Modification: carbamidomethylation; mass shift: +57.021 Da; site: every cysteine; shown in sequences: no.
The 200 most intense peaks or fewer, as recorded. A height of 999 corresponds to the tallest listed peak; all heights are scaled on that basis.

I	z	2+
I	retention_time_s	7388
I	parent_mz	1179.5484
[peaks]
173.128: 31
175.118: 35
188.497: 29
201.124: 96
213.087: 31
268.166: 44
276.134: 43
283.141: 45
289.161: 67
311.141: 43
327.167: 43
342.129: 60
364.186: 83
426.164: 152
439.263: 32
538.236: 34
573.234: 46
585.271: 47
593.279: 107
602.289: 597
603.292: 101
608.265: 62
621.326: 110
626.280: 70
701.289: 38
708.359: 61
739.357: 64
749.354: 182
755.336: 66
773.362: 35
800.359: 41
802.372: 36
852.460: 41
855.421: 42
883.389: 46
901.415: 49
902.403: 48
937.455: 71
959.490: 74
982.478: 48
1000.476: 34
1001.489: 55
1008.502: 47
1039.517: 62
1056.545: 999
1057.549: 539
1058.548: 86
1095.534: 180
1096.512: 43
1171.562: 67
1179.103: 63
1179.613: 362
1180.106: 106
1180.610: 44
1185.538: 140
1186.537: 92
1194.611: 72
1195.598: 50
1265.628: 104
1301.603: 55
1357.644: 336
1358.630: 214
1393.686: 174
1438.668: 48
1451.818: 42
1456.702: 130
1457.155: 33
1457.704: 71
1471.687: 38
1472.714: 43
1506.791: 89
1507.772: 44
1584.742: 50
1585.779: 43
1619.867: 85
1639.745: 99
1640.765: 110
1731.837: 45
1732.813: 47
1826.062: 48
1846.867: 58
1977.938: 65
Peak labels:
* 173.128 = a2
* 175.118 = y1
* 201.124 = b2
* 213.087 = int(DP)
* 276.134 = int(FQ)
* 283.141 = int(YF-CO)
* 289.161 = y2
* 311.141 = int(YF)
* 342.129 = int(EDP)
* 364.186 = b3
* 426.164 = int(YFD)
* 573.234 = int(YFDF)
* 585.271 = y5-NH3
* 602.289 = y5
* 603.292 = y5 isotope
* 608.265 = b5-H2O
* 626.280 = b5
* 749.354 = y6
* 755.336 = b6-H2O
* 773.362 = b6
* 883.389 = b7-H2O
* 901.415 = b7
* 959.490 = y8
* 982.478 = b8-H2O
* 1000.476 = b8
* 1039.517 = y9-NH3
* 1056.545 = y9
* 1057.549 = y9 isotope
* 1058.548 = y9 2nd isotope
* 1171.562 = y10
* 1357.644 = y12
* 1438.668 = y13-H2O
* 1456.702 = y13
* 1457.704 = y13 isotope
* 1584.742 = y14
* 1731.837 = y15
* 1846.867 = y16
Proposed peptide: TVYFDFQVGEDPPLFPSENR picked at isotope +1
Certainty: 90%
Modifications: none
Formula: C109H153N25O34
Explained intensity: 57%
Bonds covered: 14 of 19

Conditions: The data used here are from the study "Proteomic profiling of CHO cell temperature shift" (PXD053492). The sample was obtained from Cricetulus griseus. Conditions of this sample: strain: CHO-K1 (monoclonal antibody producing); material: cells; medium: SFM-II; treatment: 37 °C (no shift). For digestion, trypsin was used. MS/MS on Orbitrap Eclipse, fragmentation by HCD.